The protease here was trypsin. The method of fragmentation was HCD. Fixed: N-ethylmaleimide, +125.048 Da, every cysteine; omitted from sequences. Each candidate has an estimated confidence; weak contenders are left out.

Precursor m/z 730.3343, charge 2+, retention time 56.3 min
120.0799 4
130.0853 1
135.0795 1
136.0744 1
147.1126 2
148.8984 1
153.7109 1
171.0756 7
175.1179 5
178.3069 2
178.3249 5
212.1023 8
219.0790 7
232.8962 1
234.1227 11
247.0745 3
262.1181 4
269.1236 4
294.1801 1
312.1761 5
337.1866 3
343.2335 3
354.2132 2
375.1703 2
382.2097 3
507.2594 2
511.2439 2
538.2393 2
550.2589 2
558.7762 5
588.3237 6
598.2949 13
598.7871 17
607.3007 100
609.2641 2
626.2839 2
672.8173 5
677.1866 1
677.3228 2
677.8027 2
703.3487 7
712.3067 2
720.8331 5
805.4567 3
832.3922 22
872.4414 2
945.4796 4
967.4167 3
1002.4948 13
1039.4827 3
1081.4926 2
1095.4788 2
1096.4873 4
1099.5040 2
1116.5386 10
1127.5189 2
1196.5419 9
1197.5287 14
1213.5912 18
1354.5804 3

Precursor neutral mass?
1458.654 Da, where the mass equals 2 times (m/z − 1.00728).

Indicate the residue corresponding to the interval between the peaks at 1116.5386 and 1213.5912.
A gap of 97.0526 fits proline (P), residue mass 97.0528.

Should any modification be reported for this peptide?
None to report.

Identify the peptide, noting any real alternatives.
DMPNGIEDYIHR, 99%

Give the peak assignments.
136.07	immonium Y
175.12	y1
212.10	int(PN)
219.08	a2
247.07	b2
269.12	int(PNG)
312.18	y2
382.21	int(PNGI)
550.26	y9-NH3++
558.78	y9++
588.32	y4
598.29	y10-H2O++
598.79	y10-NH3++
607.30	y10++
672.82	y11++
703.35	y5
832.39	y6
945.48	y7
1002.49	y8
1099.50	y9-NH3
1116.54	y9
1213.59	y10

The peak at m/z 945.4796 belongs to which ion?
Identity of m/z 945.4796: y7 - the last 7 residues (IEDYIHR), charge 1+.

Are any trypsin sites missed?
Missed sites: 0.

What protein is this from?
RNA helicase (FGENESH: predicted gene_14.60, A0A0K3CLW6, Rhodotorula toruloides), residues 443 to 454; number of other genes with the same peptide: 3.

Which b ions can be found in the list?
b2.